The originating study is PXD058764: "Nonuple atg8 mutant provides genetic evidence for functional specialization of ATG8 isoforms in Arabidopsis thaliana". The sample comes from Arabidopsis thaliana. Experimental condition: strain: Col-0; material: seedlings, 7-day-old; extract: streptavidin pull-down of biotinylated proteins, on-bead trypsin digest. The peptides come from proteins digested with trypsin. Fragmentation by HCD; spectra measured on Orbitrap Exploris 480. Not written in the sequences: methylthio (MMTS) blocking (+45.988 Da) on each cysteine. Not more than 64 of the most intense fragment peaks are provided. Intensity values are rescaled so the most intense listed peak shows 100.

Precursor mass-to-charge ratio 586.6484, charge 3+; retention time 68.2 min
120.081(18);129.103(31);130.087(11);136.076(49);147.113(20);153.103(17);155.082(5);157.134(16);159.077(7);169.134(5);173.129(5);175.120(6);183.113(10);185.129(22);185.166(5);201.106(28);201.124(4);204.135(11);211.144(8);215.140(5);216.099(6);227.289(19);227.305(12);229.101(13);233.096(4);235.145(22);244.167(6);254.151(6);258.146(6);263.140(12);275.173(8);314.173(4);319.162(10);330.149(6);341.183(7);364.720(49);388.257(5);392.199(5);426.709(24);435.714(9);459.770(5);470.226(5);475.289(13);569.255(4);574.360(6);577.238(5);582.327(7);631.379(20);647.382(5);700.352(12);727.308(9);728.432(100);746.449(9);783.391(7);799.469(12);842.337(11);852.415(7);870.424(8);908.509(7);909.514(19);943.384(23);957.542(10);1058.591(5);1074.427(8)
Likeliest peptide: LAEGTDITSAAPGVSLQK
Confidence: very strong, 99%
Runners-up: none in contention
Modifications: none
Calculated monoisotopic mass: 1756.9207 Da
Cleavages seen: 12 of 17
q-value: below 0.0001
Observed mass: 1756.923 Da
Residues whose order the peaks leave open: L1-A2, G4-I7, S9-A10
Ion assignments:
129.103,y1-H2O
130.087,y1-NH3
147.113,y1
155.082,int. PG
157.134,a2
159.077,int. GT
173.129,int. SL-CO
183.113,int. SL-H2O
185.129,b2
201.124,int. SL
215.140,int. IT
254.151,int. PGV
258.146,y2-NH3
275.173,y2
314.173,b3
341.183,int. PGVS
364.720,y7 2+
388.257,y3
475.289,y4
569.255,b6-H2O
574.360,y5
582.327,int. PGVSLQ
631.379,y6
700.352,b7
728.432,y7
783.391,b8-H2O
799.469,y8
870.424,b9-H2O
957.542,y10
1058.591,y11